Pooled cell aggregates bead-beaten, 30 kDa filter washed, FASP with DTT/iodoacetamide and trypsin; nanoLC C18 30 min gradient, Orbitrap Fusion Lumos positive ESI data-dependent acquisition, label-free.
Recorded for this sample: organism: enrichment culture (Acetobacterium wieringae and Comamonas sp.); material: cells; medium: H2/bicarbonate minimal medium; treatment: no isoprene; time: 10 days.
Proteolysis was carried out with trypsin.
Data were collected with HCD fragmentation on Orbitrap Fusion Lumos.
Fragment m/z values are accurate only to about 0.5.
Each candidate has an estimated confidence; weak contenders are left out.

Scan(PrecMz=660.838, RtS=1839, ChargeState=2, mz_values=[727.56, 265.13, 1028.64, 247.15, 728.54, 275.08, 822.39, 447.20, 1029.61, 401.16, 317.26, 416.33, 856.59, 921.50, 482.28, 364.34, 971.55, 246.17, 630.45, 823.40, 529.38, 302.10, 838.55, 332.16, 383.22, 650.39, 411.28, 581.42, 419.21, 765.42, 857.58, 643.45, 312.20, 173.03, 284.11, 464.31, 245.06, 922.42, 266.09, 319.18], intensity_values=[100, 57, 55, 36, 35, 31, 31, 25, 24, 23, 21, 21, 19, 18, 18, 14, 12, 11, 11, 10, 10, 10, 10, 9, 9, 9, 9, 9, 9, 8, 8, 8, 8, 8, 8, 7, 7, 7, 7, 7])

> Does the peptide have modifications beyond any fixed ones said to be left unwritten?
No, nothing to report.

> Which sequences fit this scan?
- EYGDEPTIVAVK [0.99]

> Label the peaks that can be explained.
y2+ 246.17
y3+ 317.26
y4+ 416.33
y5+ 529.38
y6+ 630.45
y7+ 727.56
y7++ 364.34
y8+ 856.59
y9+ 971.55
y10+ 1028.64
y8-H2O+ 838.55
b2-H2O+ 275.08
b3-H2O+ 332.16
b4-H2O+ 447.20
a2+ 265.13
y7+ isotope 728.54
y8+ isotope 857.58
y10+ isotope 1029.61

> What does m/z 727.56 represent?
m/z 727.56 is y7+: the last 7 residues (PTIVAVK), charge 1+.